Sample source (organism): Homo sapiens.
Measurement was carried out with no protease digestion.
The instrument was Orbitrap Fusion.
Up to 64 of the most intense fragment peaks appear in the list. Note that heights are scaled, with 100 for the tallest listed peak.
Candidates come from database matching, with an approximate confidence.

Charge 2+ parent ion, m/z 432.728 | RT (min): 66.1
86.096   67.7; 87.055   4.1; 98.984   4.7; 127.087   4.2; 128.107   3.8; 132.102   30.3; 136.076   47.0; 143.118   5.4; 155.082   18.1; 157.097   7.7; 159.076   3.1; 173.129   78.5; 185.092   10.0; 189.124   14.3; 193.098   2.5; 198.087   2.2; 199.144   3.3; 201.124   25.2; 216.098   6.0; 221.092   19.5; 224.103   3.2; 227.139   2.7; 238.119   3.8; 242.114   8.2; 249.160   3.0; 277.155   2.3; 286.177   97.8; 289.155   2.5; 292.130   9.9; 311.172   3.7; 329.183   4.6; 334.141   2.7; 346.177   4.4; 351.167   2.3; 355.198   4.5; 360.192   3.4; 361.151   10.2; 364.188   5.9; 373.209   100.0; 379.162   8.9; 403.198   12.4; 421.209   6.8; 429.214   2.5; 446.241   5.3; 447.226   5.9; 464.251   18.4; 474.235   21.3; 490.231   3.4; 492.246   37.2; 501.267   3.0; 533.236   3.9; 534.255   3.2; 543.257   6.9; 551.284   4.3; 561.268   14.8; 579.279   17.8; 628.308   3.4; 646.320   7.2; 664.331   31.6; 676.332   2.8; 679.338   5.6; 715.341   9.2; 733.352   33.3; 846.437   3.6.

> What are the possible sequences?
SLYGASPGL
P(correct): 0.99

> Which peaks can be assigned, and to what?
y4: 373.209
y3: 286.177
a2: 173.129
imm L/I: 86.096
imm Y: 136.076
b5: 492.246
b8: 733.352
y7: 664.331
y1: 132.102
b2: 201.124
b5-H2O: 474.235
YG internal: 221.092
a5: 464.251
PG internal: 155.082
b6: 579.279
b6-H2O: 561.268
y2: 189.124
b4-H2O: 403.198
SP internal: 185.092
YGA internal: 292.130
b8-H2O: 715.341
YGAS internal: 379.162
SPG internal: 242.114
SP-CO internal: 157.097
y7-H2O: 646.320
b4: 421.209
GAS internal: 216.098
b3: 364.188
y4-H2O: 355.198
b3-H2O: 346.177
a6: 551.284
PG-CO internal: 127.087
SPG-H2O internal: 224.103
AS internal: 159.076
LY-CO internal: 249.160
y6: 501.267
b7: 676.332
YG-CO internal: 193.098
LY internal: 277.155
GAS-H2O internal: 198.087

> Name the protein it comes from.
Uncharacterized protein C15orf39 (C15orf39, Q6ZRI6), residues 386 to 394.

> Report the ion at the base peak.
m/z 373.209 is identified as y4, representing the last 4 residues (SPGL), charge 1+.

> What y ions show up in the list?
y1, y2, y3, y4, y6 and y7.

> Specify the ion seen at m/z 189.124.
The m/z 189.124 peak is y2, meaning the last 2 residues (GL), charge 1+.